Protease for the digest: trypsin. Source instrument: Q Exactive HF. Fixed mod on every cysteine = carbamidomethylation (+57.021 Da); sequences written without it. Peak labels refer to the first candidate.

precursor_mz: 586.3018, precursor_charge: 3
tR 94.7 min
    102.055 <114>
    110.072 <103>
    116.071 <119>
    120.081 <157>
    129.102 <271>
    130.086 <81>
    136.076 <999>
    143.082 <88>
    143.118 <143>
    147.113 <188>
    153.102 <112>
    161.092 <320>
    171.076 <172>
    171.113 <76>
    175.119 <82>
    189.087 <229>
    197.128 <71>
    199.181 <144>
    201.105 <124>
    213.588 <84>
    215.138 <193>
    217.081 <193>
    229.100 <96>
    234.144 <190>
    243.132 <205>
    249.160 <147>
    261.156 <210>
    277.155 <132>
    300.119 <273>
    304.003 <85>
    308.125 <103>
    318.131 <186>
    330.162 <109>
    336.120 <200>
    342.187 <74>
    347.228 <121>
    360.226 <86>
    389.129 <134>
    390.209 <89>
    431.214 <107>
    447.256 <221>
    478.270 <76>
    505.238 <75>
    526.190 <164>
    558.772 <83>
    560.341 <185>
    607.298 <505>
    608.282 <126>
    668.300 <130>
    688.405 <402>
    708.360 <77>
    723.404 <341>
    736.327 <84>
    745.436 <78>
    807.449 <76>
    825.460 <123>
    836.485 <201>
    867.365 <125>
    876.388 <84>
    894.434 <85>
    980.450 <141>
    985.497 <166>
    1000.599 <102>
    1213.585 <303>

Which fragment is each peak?
147.11 y1, 234.14 y2, 347.23 y3, 478.27 y4, 688.41 y6, 825.46 y7, 985.50 y8, 558.77 y9²⁺, 1213.59 y10, 607.30 y10²⁺, 189.09 b2, 318.13 b3, 431.21 b4, 129.10 y1-H2O, 130.09 y1-NH3, 807.45 y7-H2O, 171.08 b2-H2O, 300.12 b3-H2O, 161.09 a2, 342.19 int IPM, 389.13 int PMC, 526.19 int PMCH, 736.33 int PMCHPL, 102.06 immonium E, 110.07 immonium H

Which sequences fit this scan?
TSELIPMCHPLMLSK, probable, 90%

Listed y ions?
y1, y2, y3, y4, y6, y7, y8, y9 and y10.

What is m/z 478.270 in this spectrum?
The peak at m/z 478.270 is the ion y4, which here means the last 4 residues (MLSK), charge 1+.

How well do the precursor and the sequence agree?
The m/z should be 586.2980 in theory, so the error is +6.5 ppm.